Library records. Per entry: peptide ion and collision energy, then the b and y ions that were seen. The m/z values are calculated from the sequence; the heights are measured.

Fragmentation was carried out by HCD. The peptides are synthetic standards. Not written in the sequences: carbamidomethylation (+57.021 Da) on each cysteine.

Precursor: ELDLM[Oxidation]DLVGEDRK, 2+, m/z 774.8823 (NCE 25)
147.113 9 y1
243.134 7 b2
303.214 34 y2
358.161 22 b3
418.241 19 y3
471.245 8 b4
539.763 6 y9++
596.306 56 y10++
604.305 100 y5
618.280 13 b5
653.819 74 y11++
701.830 7 b12++
703.373 52 y6
710.361 20 y12++
733.307 24 b6
816.457 45 y7
846.391 10 b7
931.484 42 y8
945.460 8 b8
1078.520 29 y9
1131.524 7 b10
1191.604 13 y10
1246.551 8 b11
1306.631 16 y11

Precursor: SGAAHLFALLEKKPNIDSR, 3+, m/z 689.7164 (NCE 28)
175.119 31 y1
216.098 18 b3
262.151 92 y2
415.230 20 y7++
424.194 22 b5
479.277 24 y8++
537.278 28 b6
683.896 30 b13++
692.401 16 y12++
701.358 100 y6
755.383 14 b8
765.936 33 y13++
822.478 40 y14++
829.453 26 y7
868.468 30 b9
903.499 58 b17++
957.548 11 y8
981.552 15 b10
1110.594 27 b11

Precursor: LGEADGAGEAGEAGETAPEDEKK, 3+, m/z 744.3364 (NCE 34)
147.113 6 y1
171.113 24 b2
275.208 12 y2
300.155 21 b3
371.193 8 b4
373.190 18 y6++
404.250 11 y3
408.709 3 y7++
486.219 7 b5
519.277 10 y4
543.241 3 b6
552.264 2 y10++
587.783 3 y11++
614.278 6 b7
648.320 6 y5
671.299 3 b8
680.815 3 y13++
716.334 8 y14++
745.373 100 y6
780.855 3 y15++
800.342 11 b9
809.366 10 y16++
816.410 27 y7
844.884 3 y17++
871.379 4 b10
873.395 12 y18++
917.457 29 y8
928.401 6 b11
930.908 7 y19++
966.427 6 y20++
1046.500 8 y9
1057.443 6 b12
1059.459 9 y22++
1103.521 32 y10
1174.559 28 y11
1185.502 2 b14
1303.601 6 y12
1360.623 13 y13
1431.660 11 y14
1617.724 3 y16

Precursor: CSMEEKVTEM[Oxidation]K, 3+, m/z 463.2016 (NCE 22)
147.113 8 y1
248.070 21 b2
262.623 3 y4++
294.148 23 y2
312.157 12 y5++
376.205 8 y6++
379.110 7 b3
383.149 5 b6++
423.191 8 y3
432.683 8 b7++
440.726 45 y7++
505.247 28 y8++
508.153 17 b4
524.238 48 y4
547.728 11 b9++
570.767 100 y9++
614.283 67 y10++
621.246 4 b10++
623.307 22 y5
637.196 10 b5
765.291 8 b6
864.359 3 b7

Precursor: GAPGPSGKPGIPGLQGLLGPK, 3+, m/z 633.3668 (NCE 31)
129.066 2 b2
147.113 1 y1
226.119 2 b3
244.166 3 y2
283.140 5 b4
301.187 7 y3
356.721 1 y7++
380.193 1 b5
413.263 1 y8++
414.271 3 y4
460.253 1 b11++
467.225 1 b6
490.300 100 y10++
527.355 1 y5
537.291 1 b13++
546.842 1 y11++
584.377 11 y6
593.833 2 b14++
623.880 3 y13++
652.341 1 b8
687.927 1 y14++
712.435 11 y7
716.438 3 y15++
759.954 4 y16++
799.457 1 b18++
806.416 1 b10
808.480 22 y17++
825.519 3 y8
827.967 1 b19++
836.991 30 y18++
876.494 3 b20++
882.541 10 y9
885.517 6 y19++
919.500 5 b11
979.594 31 y10
1149.699 1 y12
1246.752 8 y13

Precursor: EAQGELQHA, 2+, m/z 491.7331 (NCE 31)
201.087 10 b2
227.114 100 y2
355.172 17 y3
391.693 5 y7++
468.257 35 y4
597.299 10 y5
654.321 98 y6
782.379 8 y7
853.416 4 y8

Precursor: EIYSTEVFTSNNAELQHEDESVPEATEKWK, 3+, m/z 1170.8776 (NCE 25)
243.134 64 b2
333.192 6 y2
406.197 20 b3
461.287 8 y3
493.229 11 b4
494.759 5 y8++
590.330 9 y4
594.277 7 b5
691.377 6 y5
723.320 25 b6
762.414 16 y6
822.388 28 b7
842.894 13 y14++
906.924 6 y15++
969.456 9 b8
988.510 100 y8
1027.987 13 y17++
1063.505 19 y18++
1120.527 6 y19++
1177.548 17 y20++
1221.064 31 y21++
1271.579 49 b11
1271.588 49 y22++
1303.653 10 y11
1345.122 84 y23++
1394.657 26 y24++
1459.178 15 y25++
1509.702 19 y26++
1553.218 10 y27++

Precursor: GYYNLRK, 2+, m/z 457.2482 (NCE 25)
147.113 6 y1
221.092 19 b2
303.214 5 y2
347.206 55 y5++
384.155 4 b3
416.298 10 y3
428.737 19 y6++
498.198 1 b4
530.341 42 y4
693.404 100 y5
767.383 8 b6

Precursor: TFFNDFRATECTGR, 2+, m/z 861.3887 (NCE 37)
175.119 41 y1
232.140 7 y2
249.123 36 b2
333.188 7 y3
396.192 4 b3
475.727 4 y8++
493.219 23 y4
549.261 100 y9++
606.775 7 y10++
622.261 7 y5
625.262 4 b5
663.796 3 y11++
723.309 15 y6
737.331 6 y12++
794.346 39 y7
810.865 3 y13++
928.431 6 b7
1100.516 3 b9
1229.559 7 b10
1389.589 2 b11
1547.658 4 b13

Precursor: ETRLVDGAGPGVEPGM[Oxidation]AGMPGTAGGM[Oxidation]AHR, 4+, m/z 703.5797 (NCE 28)
175.119 11 y1
294.140 2 y5++
312.178 5 y2
322.650 6 y6++
358.169 7 y7++
387.199 4 b3
408.693 4 y8++
421.722 1 b8++
450.233 3 b9++
478.541 1 y15+++
485.730 53 y10++
498.759 4 b10++
500.283 2 b4
510.892 31 y16+++
527.270 15 b11++
530.250 2 y4
551.250 3 y11++
576.804 6 b12++
579.761 4 y12++
587.272 5 y5
599.351 6 b5
615.279 7 y13++
638.287 4 y20+++
641.325 3 b13++
644.293 30 y6
657.294 3 y21+++
688.797 3 y14++
714.378 26 b6
715.330 15 y7
717.308 10 y15++
765.834 100 y16++
771.400 11 b7
816.378 7 y8
827.399 2 b17++
830.355 8 y17++
842.437 34 b8
855.909 1 b18++
873.400 8 y9
879.890 1 y18++
899.458 64 b9
956.927 4 y20++
970.452 64 y10
985.438 2 y21++
998.467 1 b21++
1053.532 31 b11
1101.493 3 y11
1152.601 11 b12
1158.514 6 y12
1229.551 3 y13
1281.643 27 b13

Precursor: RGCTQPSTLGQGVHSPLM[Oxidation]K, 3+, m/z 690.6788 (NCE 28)
147.113 32 y1
294.148 21 y2
364.692 41 y6++
442.737 15 y8++
444.703 12 b8++
501.245 11 b9++
504.285 52 y4
506.766 17 y9++
529.756 17 b10++
535.277 27 y10++
591.317 55 y5
591.819 12 y11++
603.267 100 b5
622.296 38 b12++
728.376 49 y6
734.385 18 y14++
740.360 59 b14++
783.876 72 b15++
787.352 24 b7
827.444 19 y7
884.466 35 y8
888.399 57 b8
888.944 79 b17++
962.462 41 b18++
1001.483 19 b9
1058.505 25 b10
1069.546 44 y10
1342.653 27 b13

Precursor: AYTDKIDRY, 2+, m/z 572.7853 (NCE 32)
182.081 5 y1
235.108 51 b2
290.142 5 b5++
336.155 9 b3
338.182 32 y2
347.698 18 y5++
405.211 15 y6++
451.182 3 b4
453.209 31 y3
455.735 84 y7++
482.248 15 b8++
537.267 45 y8++
566.293 67 y4
579.277 1 b5
692.361 4 b6
694.388 62 y5
807.388 2 b7
809.415 59 y6
910.463 100 y7
963.489 1 b8
1073.526 4 y8

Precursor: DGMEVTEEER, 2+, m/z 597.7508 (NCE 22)
173.056 3 b2
175.119 3 y1
304.096 28 b3
304.162 5 y2
332.151 1 y5++
433.139 39 b4
433.204 10 y3
446.206 3 y7++
511.727 15 y8++
532.207 27 b5
540.237 3 y9++
562.247 17 y4
633.255 6 b6
663.294 100 y5
762.363 63 y6
891.405 57 y7
1020.383 1 b9
1022.446 2 y8